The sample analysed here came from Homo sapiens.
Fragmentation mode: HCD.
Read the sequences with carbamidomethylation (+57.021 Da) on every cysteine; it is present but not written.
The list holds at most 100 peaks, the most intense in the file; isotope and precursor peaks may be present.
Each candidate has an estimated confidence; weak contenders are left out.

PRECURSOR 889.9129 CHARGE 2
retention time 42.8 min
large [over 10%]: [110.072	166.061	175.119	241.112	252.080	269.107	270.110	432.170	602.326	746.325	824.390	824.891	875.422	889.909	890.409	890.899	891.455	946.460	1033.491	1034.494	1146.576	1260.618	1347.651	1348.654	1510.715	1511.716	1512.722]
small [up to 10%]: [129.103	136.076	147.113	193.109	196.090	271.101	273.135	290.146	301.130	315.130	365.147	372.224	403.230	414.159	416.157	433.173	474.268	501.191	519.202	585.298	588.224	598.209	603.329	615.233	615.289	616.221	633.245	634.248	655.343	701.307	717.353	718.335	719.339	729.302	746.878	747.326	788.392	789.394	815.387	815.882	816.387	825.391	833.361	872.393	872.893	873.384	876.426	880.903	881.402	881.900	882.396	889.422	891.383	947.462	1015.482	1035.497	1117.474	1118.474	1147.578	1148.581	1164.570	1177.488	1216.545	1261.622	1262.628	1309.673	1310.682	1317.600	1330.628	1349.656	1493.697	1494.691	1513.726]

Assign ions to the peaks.
175.12 y1; 290.15 y2; 403.23 y3; 474.27 y4; 602.33 y5; 717.35 y6; 788.39 y7; 875.42 y8; 946.46 y9; 1033.49 y10; 1146.58 y11; 1260.62 y12; 1347.65 y13; 1510.72 y14; 824.39 y15(2+); 269.11 b2; 432.17 b3; 519.20 b4; 633.25 b5; 746.33 b6; 833.36 b7; 1177.49 b11; 585.30 y5-NH3; 1015.48 y10-H2O; 1330.63 y13-NH3; 1493.70 y14-NH3; 815.39 y15-H2O(2+); 815.88 y15-NH3(2+); 414.16 b3-H2O; 501.19 b4-H2O; 615.23 b5-H2O; 616.22 b5-NH3; 729.30 b6-NH3; 241.11 a2; 718.34 a6; 880.90 precursor-H2O(2+); 881.40 precursor-NH3(2+); 889.91 precursor(2+); 273.14 int(HY-CO); 301.13 int(HY); 315.13 int(ADQ); 365.15 int(YSN); 110.07 imm. H; 136.08 imm. Y; 270.11 b2+i; 433.17 b3+i; 603.33 y5+i; 634.25 b5+i; 719.34 a6+i; 747.33 b6+i; 789.39 y7+i; 816.39 y15-NH3(2+)+i; 824.89 y15(2+)+i; 825.39 y15(2+)+2i; 876.43 y8+i; 881.90 precursor-NH3(2+)+i; 882.40 precursor-NH3(2+)+2i; 890.41 precursor(2+)+i; 947.46 y9+i; 1034.49 y10+i; 1035.50 y10+2i; 1147.58 y11+i; 1148.58 y11+2i; 1261.62 y12+i; 1262.63 y12+2i; 1348.65 y13+i; 1349.66 y13+2i; 1494.69 y14-NH3+i; 1511.72 y14+i; 1512.72 y14+2i; 1513.73 y14+3i

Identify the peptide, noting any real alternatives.
MHYSNISASADQALDR (99%)

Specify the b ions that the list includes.
b2, b3, b4, b5, b6, b7 and b11.